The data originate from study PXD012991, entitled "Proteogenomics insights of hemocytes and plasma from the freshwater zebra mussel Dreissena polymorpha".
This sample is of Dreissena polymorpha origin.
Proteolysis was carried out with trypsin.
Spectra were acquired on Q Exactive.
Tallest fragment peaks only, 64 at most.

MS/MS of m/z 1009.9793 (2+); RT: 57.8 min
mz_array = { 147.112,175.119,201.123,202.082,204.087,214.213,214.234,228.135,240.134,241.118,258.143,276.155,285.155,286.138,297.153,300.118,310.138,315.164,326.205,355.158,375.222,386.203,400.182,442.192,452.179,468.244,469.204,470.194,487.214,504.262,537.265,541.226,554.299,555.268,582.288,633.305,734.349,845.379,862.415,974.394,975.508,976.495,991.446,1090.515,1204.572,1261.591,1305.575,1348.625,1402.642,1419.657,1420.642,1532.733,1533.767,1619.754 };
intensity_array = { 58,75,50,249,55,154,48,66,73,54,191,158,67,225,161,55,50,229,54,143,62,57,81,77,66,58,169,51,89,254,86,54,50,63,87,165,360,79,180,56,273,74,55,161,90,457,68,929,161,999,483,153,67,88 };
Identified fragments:
* 1419.66 = y13
* 1348.63 = y12
* 1261.59 = y11
* 734.35 = y6
* 975.51 = y8
* 504.26 = y4
* 202.08 = int(NS)
* 315.16 = int(INS)
* 286.14 = b3
* 258.14 = a3
* 862.42 = y7
* 469.20 = b5-H2O
* 633.31 = y5
* 1402.64 = y13-NH3
* 297.15 = int(INS-H2O)
* 1090.52 = y9
* 276.16 = y2
* 1532.73 = y14
* 1204.57 = y10
* 487.21 = b5
* 1619.75 = y15
* 582.29 = b6-H2O
* 400.18 = b4
* 845.38 = y7-NH3
* 285.16 = int(GIN)
* 228.14 = int(IN)
* 375.22 = y3
* 147.11 = y1
* 386.20 = int(NSLA)
* 470.19 = b5-NH3
* 201.12 = int(SL)
Ranked matches:
1. DGINSLASGNDLQTEEVEK (confidence 99%)
PTMs: none
Chemical formula: C82H135N23O36
Calculated mass: 2017.9440 Da
Precursor error: +0.0 ppm
Share of listed intensity explained: 76%
Bond coverage: 16 of 18
Source protein: RH2 domain-containing protein (DPMN_107137, A0A9D4QJM4)
Organism: Dreissena polymorpha
Observed mass: 2017.944 Da